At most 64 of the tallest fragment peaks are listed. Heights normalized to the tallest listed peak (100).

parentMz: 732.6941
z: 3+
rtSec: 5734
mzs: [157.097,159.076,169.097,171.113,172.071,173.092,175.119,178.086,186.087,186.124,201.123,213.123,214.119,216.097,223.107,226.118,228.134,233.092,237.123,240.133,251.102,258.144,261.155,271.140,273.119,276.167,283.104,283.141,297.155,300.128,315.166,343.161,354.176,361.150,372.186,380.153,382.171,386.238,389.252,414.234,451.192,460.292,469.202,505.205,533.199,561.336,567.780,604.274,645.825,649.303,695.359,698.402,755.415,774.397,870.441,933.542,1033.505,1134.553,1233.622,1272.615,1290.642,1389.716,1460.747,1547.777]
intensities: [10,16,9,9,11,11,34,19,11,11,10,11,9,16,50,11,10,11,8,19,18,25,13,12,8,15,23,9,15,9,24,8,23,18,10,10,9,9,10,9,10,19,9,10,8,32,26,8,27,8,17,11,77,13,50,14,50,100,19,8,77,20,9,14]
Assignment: YSQGNVSAVGVTYDGHTALTR
Confidence in the match: 0.99
PTMs: none; Calculated monoisotopic mass: 2195.0607 Da; Mass error: -0.1 ppm; Explained intensity: 78%; Bonds covered: 15 of 20; Precursor neutral mass: 2195.060 Da; Order taken from the database: Y1-S2, Q3-V6, G15-H16
Peak labels: 1134.553 y10 | 1290.642 y12 | 755.415 y7 | 1033.505 y9 | 223.107 a2 | 870.441 y8 | 175.119 y1 | 561.336 y5 | 645.825 y12 2+ | 567.780 y10 2+ | 258.144 VSA internal | 315.166 SAVG internal | 1389.716 y13 | 1233.622 y11 | 240.133 VSA-H2O internal | 460.292 y4 | 251.102 b2 | 361.150 b3-H2O | 695.359 y13 2+ | 159.076 SA internal | 216.097 SQ internal | 276.167 y2 | 1547.777 y15 | 774.397 y15 2+ | 271.140 GNV internal | 173.092 TA internal | 186.124 y3-H2O 2+ | 233.092 b2-H2O | 172.071 GN internal | 186.087 QG internal | 157.097 VG internal | 228.134 AVG internal | 201.123 VT internal | 372.186 NVSA internal | 389.252 y3 | 171.113 AV internal | 214.119 NV internal | 300.128 QGN internal | 1460.747 y14 | 533.199 b5-NH3 | 273.119 SQG internal

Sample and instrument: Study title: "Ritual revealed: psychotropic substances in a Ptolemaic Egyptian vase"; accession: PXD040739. Proteomic analysis of residues from an archaeological Ptolemaic Egyptian vase, to identify the ingredients of a ritual drink, alongside ancient DNA, metabolomics and synchrotron analyses. A single pulverized vase sample was processed by two preparations: direct peptide extraction and SDS protein digestion. The sample: material: archaeological vase residue (pulverized pottery); extract: SDS digest with trypsin (S-Trap). Protein cleavage by trypsin. The peptide ions were fragmented by HCD; the mass spectrometer was Q Exactive Plus.